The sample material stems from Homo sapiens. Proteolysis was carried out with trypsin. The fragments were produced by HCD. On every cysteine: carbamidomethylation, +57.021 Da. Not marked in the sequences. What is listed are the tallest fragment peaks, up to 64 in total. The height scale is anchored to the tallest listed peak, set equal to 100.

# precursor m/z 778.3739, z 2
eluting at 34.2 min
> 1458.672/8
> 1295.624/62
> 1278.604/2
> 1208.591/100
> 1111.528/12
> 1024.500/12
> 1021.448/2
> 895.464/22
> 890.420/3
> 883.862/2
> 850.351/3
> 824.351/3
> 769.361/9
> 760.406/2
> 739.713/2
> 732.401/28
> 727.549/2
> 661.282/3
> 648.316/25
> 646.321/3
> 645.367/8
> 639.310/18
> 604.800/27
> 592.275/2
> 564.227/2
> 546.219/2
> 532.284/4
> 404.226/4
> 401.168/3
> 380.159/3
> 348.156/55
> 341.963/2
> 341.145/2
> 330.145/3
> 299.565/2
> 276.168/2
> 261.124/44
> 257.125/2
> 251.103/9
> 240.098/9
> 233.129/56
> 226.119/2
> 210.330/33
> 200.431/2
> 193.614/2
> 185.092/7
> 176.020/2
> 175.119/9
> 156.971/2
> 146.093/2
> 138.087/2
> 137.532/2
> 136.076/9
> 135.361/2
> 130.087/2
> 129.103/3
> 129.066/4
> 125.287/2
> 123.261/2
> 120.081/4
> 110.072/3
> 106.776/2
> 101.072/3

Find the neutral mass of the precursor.
The m/z less the proton mass (1.00728), all multiplied by 2, is 1554.733 Da.

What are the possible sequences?
PYSPSEYSLQQTR
Match confidence: 0.99

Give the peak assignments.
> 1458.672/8 ?
> 1295.624/62 y11
> 1278.604/2 y11-NH3
> 1208.591/100 y10
> 1111.528/12 ?
> 1024.500/12 y8
> 1021.448/2 ?
> 895.464/22 y7
> 890.420/3 ?
> 883.862/2 ?
> 850.351/3 ?
> 824.351/3 b7
> 769.361/9 precursor-H2O++
> 760.406/2 ?
> 739.713/2 ?
> 732.401/28 y6
> 727.549/2 ?
> 661.282/3 b6
> 648.316/25 y11++
> 646.321/3 ?
> 645.367/8 y5
> 639.310/18 y11-H2O++
> 604.800/27 y10++
> 592.275/2 ?
> 564.227/2 internal PSEYS
> 546.219/2 ?
> 532.284/4 y4
> 404.226/4 y3
> 401.168/3 internal SPSE
> 380.159/3 ?
> 348.156/55 b3
> 341.963/2 ?
> 341.145/2 ?
> 330.145/3 b3-H2O
> 299.565/2 ?
> 276.168/2 y2
> 261.124/44 b2
> 257.125/2 internal QQ
> 251.103/9 internal YS
> 240.098/9 ?
> 233.129/56 a2
> 226.119/2 ?
> 210.330/33 ?
> 200.431/2 ?
> 193.614/2 ?
> 185.092/7 internal SP
> 176.020/2 ?
> 175.119/9 y1
> 156.971/2 ?
> 146.093/2 ?
> 138.087/2 ?
> 137.532/2 ?
> 136.076/9 imm Y
> 135.361/2 ?
> 130.087/2 ?
> 129.103/3 ?
> 129.066/4 ?
> 125.287/2 ?
> 123.261/2 ?
> 120.081/4 ?
> 110.072/3 ?
> 106.776/2 ?
> 101.072/3 imm Q

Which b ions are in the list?
b2, b3, b6 and b7.

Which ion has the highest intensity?
m/z 1208.591 is assigned as y10, that is, the last 10 residues (PSEYSLQQTR), charge 1+.

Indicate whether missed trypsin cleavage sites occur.
Missed cleavages: none.